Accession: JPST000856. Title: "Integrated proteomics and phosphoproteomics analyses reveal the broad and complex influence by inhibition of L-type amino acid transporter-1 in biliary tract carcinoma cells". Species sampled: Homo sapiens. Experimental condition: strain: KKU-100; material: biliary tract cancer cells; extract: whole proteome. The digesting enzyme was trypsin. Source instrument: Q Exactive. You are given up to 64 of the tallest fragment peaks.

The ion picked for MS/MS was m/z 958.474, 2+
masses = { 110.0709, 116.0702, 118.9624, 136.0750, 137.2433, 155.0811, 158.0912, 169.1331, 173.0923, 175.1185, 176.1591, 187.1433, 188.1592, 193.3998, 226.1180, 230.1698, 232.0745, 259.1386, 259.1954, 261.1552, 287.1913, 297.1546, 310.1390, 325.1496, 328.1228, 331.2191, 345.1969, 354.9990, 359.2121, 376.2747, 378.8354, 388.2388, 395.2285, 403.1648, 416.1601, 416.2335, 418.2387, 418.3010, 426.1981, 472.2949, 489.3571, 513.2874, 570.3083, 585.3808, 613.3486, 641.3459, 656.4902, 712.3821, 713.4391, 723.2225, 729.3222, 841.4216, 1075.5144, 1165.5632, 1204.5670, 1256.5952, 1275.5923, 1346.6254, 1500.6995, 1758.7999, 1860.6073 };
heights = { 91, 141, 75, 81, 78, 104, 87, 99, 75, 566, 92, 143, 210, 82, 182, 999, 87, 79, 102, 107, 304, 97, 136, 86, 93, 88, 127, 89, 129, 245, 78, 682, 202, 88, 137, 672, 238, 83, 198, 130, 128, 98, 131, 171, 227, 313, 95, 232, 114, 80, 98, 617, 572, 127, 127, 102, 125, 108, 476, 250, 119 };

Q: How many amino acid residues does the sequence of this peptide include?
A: Number of residues: 17.

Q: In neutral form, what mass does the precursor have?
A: That works out to 1914.933 Da: (m/z − 1.00728) × 2.

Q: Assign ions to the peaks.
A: 175.1185 is y1; 418.2387 is y4; 1075.5144 is y10; 1204.5670 is y11; 1275.5923 is y12; 1346.6254 is y13; 1500.6995 is y15; 287.1913 is b1; 416.2335 is b2; 513.2874 is b3; 570.3083 is b4; 641.3459 is b5; 712.3821 is b6; 841.4216 is b7; 1256.5952 is b11; 158.0912 is y1-NH3; 259.1386 is y2-NH3; 259.1954 is a1; 388.2388 is a2; 613.3486 is a5; 155.0811 is internal PG; 173.0923 is internal AT; 226.1180 is internal PGA; 232.0745 is internal AC[+57.0215]; 297.1546 is internal PGAA; 403.1648 is internal C[+57.0215]LE; 416.1601 is internal PSAC[+57.0215]; 426.1981 is internal PGAAE; 230.1698 is intact tag

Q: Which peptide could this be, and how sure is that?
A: [+229.1629]-GEPGAAEPSAC[+57.0215]LEAATR
Estimated probability: 99%

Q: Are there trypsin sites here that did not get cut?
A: None present.